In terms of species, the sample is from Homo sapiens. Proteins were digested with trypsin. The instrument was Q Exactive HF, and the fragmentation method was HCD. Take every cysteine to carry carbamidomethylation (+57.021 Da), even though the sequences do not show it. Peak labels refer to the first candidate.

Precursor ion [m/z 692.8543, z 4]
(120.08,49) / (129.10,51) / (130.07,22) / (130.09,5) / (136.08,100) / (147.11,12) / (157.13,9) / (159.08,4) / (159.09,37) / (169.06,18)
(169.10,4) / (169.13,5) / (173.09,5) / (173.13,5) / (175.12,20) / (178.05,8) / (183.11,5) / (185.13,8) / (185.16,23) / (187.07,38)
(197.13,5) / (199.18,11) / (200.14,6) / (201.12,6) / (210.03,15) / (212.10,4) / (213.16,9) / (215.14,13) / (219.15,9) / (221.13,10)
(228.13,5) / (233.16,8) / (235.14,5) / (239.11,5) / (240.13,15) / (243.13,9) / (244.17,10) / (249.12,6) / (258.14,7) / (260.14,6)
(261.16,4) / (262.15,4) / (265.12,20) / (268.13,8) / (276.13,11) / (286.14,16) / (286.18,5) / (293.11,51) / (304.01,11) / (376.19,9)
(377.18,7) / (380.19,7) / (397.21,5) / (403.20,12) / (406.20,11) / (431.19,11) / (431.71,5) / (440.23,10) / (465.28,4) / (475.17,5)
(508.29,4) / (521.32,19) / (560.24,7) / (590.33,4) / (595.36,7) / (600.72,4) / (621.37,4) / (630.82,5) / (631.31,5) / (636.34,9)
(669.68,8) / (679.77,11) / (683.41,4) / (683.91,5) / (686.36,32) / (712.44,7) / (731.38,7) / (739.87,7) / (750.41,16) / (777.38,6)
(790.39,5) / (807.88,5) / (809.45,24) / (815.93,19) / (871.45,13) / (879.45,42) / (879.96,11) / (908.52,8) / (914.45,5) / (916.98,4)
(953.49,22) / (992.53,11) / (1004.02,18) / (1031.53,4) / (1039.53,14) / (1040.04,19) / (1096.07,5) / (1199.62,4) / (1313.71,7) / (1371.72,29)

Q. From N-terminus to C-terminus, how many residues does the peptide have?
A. 25 residues.

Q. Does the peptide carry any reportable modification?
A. None.

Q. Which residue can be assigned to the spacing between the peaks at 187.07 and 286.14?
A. Between the peaks lies a gap of 99.07, matching valine (V), for which the residue mass is 99.07.

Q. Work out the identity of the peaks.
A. {"175.12": "y1", "521.32": "y4", "261.16": "y4++", "636.34": "y5", "879.45": "y7", "440.23": "y7++", "992.53": "y8", "1371.72": "y13", "686.36": "y13++", "750.41": "y14++", "815.93": "y15++", "879.96": "y16++", "953.49": "y17++", "1004.02": "y18++", "669.68": "y18+++", "1039.53": "y19++", "1096.07": "y20++", "187.07": "b2", "286.14": "b3", "431.71": "y7-NH3++", "871.45": "y16-NH3++", "169.06": "b2-H2O", "268.13": "b3-H2O", "431.19": "b4-H2O", "560.24": "b5-H2O", "159.08": "a2", "258.14": "a3", "157.13": "internal-LA-CO", "169.10": "internal-PA", "173.09": "internal-AT", "185.13": "internal-LA", "212.10": "internal-PGG", "215.14": "internal-EL-CO", "221.13": "internal-TF-CO", "243.13": "internal-EL", "249.12": "internal-TF", "260.14": "internal-MK", "265.12": "internal-YE-CO", "276.13": "internal-FQ", "286.18": "internal-LAT", "293.11": "internal-YE", "377.18": "internal-TFQ", "380.19": "internal-PGGPA", "406.20": "internal-YEL", "120.08": "Imm-F", "136.08": "Imm-Y", "159.09": "Imm-W", "1040.04": "y19++ isotope"}

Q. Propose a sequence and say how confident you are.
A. EGVYELATFQMKPGGPALWGDAFKR
Probability correct: 99%
Lower-ranked matches: none in contention

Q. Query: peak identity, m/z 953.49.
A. What appears at m/z 953.49 is y17++, namely the last 17 residues (FQMKPGGPALWGDAFKR), charge 2+.

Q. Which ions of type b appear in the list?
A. b2 and b3.

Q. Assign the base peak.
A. The peak at m/z 136.08 is the ion Imm-Y, which here means the immonium ion of tyrosine.

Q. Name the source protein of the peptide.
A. Protein NipSnap homolog 3A (NIPSNAP3A, Q9UFN0), residues 143 to 167.